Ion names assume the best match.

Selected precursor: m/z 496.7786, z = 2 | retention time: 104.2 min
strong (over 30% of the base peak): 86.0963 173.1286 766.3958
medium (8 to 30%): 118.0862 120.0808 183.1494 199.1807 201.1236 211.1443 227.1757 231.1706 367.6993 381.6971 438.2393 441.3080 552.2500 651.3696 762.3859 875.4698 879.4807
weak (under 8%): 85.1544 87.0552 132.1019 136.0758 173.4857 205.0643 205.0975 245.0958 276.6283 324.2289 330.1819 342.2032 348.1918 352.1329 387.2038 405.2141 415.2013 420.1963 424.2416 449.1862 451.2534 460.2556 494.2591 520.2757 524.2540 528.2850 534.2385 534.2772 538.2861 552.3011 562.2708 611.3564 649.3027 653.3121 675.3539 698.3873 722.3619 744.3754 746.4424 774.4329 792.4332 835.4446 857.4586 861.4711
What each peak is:
ion	m/z
L/I immonium	86.0963
y1	118.0862
F immonium	120.0808
a2	173.1286
internal PL-CO	183.1494
internal LI-CO	199.1807
b2	201.1236
internal GM[+15.9949]	205.0643
internal FG	205.0975
internal PL	211.1443
internal LI	227.1757
y2	231.1706
internal M[+15.9949]P	245.0958
internal PLI	324.2289
b3-H2O	330.1819
b3	348.1918
internal FGM[+15.9949]	352.1329
b4-H2O	387.2038
b4	405.2141
internal GM[+15.9949]PL	415.2013
y4	441.3080
internal FGM[+15.9949]P	449.1862
a5	524.2540
b5-H2O	534.2385
b5	552.2500
b6	649.3027
b7-CH4SO	698.3873
b7-H2O	744.3754
b7	762.3859
y7	792.4332
b8-H2O	857.4586
b8	875.4698
Top candidate: SLFGM[+15.9949]PLIV (confident)
Mods: oxidation on M5; Monoisotopic mass: 991.5412 Da; Error: +1.4 ppm; Intensity explained: 66%; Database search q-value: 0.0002; Order taken from the database: S1-L2

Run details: The sample was obtained from Homo sapiens. Experimental condition: run type: fraction series; strain: SK-N-MC expressing HLA-A*02:01; material: cells; health: Ewing sarcoma; treatment: interferon gamma; dose: 100 IU/mL; time: 24 h; extract: HLA class I peptides (bb7.2 immunoprecipitation); fraction: 3. Undigested sample; no protease applied. Acquisition: HCD on Orbitrap Fusion.